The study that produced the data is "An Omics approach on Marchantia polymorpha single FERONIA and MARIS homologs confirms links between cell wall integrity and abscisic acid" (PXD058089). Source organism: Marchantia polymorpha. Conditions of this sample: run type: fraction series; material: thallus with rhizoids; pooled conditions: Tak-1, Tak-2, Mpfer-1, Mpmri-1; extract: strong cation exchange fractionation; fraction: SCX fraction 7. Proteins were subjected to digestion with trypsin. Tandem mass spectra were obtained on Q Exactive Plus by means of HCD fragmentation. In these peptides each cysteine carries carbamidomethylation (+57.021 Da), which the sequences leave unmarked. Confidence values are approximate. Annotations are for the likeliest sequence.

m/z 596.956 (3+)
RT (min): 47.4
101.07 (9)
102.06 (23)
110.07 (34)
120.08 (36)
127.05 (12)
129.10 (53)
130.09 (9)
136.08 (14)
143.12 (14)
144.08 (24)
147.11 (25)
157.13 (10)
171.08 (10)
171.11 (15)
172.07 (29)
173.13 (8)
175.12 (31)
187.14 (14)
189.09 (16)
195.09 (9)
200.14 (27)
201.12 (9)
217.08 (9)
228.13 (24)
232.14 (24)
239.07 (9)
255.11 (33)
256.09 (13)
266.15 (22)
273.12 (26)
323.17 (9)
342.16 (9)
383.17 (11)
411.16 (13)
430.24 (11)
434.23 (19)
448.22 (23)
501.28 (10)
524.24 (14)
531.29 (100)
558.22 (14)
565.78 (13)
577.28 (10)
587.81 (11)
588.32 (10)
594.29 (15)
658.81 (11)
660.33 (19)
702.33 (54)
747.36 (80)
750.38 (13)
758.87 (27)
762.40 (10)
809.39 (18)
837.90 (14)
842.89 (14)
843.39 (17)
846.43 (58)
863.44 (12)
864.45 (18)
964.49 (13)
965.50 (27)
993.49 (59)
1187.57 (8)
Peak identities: y1 +R (175.12) | y2 +G (232.14) | y4 +TT (434.23) | y5 +P (531.29) | y5++ (266.15) | y6 +E (660.33) | y7 +S (747.36) | y8 +V (846.43) | y9 +F (993.49) | y10++ +H (565.78) | y11 +G (1187.57) | y11++ (594.29) | y12++ +E (658.81) | y13++ +S (702.33) | y14++ +L (758.87) | y15++ +T (809.39) | y16++ +G (837.90) | b2 +NG (172.07) | b3 +T (273.12) | b3-H2O (255.11) | b3-NH3 (256.09) | a2 (144.08) | int LS-CO (173.13) | int SE-CO (189.09) | int GH (195.09) | int LS (201.12) | int SE (217.08) | int GHF (342.16) | int SEGH (411.16) | immonium E (102.06) | immonium H (110.07) | immonium F (120.08)
Likeliest peptide: NGTLSEGHFVSEPTTGR - 99%
Theoretical neutral mass: 1787.8438 Da; Bonds covered: 15 of 16; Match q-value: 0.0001; Protein: Ran guanine nucleotide release factor (AXG93_2584s1440, A0A176VGS7); Species: Marchantia polymorpha; Precursor neutral mass: 1787.846 Da